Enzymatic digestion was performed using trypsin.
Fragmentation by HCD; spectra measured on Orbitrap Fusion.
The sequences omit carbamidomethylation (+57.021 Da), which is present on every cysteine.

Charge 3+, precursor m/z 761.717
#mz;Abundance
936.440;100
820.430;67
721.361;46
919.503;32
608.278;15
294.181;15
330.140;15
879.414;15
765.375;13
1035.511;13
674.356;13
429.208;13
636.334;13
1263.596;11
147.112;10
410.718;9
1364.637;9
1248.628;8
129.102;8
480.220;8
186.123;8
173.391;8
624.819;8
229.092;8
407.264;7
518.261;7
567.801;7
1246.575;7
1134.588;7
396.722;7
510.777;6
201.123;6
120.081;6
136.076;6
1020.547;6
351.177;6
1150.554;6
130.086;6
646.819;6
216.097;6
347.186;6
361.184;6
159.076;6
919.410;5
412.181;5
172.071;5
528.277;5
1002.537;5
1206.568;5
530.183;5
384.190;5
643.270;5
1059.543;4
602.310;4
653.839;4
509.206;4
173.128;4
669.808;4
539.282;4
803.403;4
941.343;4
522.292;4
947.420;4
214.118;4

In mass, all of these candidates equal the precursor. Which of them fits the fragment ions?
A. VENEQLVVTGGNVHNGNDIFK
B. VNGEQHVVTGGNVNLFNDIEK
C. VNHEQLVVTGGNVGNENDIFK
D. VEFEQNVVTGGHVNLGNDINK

Option C: VNHEQLVVTGGNVGNENDIFK. Matches (b and y ions) = 6 for A, 4 for B, 30 for C and 1 for D.

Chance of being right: 0.99
What each peak is: 147.112 (y1) | 294.181 (y2) | 407.264 (y3) | 522.292 (y4) | 636.334 (y5) | 765.375 (y6) | 879.414 (y7) | 936.440 (y8) | 1035.511 (y9) | 518.261 (y9++) | 1206.568 (y11) | 1263.596 (y12) | 1364.637 (y13) | 214.118 (b2) | 351.177 (b3) | 480.220 (b4) | 608.278 (b5) | 721.361 (b6) | 361.184 (b6++) | 820.430 (b7) | 410.718 (b7++) | 919.503 (b8) | 1020.547 (b9) | 510.777 (b9++) | 539.282 (b10++) | 1134.588 (b11) | 567.801 (b11++) | 1248.628 (b12) | 624.819 (b12++) | 674.356 (b13++) | 129.102 (y1-H2O) | 130.086 (y1-NH3) | 919.410 (y8-NH3) | 1246.575 (y12-NH3) | 803.403 (b7-NH3) | 1002.537 (b9-H2O) | 186.123 (a2) | 159.076 (TG internal) | 172.071 (GN internal) | 173.128 (VT-CO internal) | 201.123 (VT internal) | 216.097 (TGG internal) | 229.092 (GGN internal) | 330.140 (TGGN internal) | 509.206 (NHEQ internal) | 120.081 (immonium F)